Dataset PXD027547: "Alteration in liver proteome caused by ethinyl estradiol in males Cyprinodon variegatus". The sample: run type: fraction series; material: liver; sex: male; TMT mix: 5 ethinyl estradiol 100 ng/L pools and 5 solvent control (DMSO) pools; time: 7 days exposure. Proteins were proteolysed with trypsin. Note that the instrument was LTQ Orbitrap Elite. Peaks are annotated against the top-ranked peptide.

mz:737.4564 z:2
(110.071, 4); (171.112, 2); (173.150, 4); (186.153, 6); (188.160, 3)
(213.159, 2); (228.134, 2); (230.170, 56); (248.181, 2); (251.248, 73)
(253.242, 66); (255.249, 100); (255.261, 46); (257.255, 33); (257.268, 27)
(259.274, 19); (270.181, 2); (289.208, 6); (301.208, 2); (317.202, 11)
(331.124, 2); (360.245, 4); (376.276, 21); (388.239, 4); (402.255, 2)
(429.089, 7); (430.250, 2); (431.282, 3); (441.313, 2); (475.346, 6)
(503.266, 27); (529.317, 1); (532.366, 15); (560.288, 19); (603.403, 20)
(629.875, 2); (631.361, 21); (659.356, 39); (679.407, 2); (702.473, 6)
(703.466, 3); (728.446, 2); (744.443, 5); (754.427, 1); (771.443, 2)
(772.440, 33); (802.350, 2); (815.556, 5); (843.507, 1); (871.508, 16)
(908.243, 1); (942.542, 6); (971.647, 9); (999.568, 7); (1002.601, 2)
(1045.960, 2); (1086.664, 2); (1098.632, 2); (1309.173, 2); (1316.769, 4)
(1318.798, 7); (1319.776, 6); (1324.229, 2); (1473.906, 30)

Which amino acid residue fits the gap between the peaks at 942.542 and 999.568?
gap=57.026; residue=glycine (G); residue mass=57.021

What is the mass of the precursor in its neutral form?
Evaluating 2 × (m/z − 1.00728) gives 1472.898 Da.

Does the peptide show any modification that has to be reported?
Yes, report a TMT 6/10/11-plex tag on the N-terminus and a TMT 6/10/11-plex tag on K11.

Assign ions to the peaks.
228.13 int. VAG | 230.17 tag ion | 270.18 int. GVL | 289.21 a1 | 317.20 b1 | 360.25 a2 | 376.28 y1 | 388.24 b2 | 475.35 y2 | 503.27 b3 | 532.37 y3 | 560.29 b4 | 603.40 y4 | 631.36 a5 | 659.36 b5 | 702.47 y5 | 728.45 precursor-H2O^2 | 744.44 a6 | 754.43 b6-H2O | 772.44 b6 | 815.56 y6 | 871.51 b7 | 942.54 b8 | 971.65 y8 | 999.57 b9 | 1086.66 y9 | 1098.63 b10 | 1473.91 precursor

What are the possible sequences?
[+229.1629]-SADGVLVAGVK[+229.1629] 0.99

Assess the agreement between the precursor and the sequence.
With a calculated m/z of 737.4557, the error comes to +1.0 ppm.

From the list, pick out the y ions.
y1, y2, y3, y4, y5, y6, y8 and y9.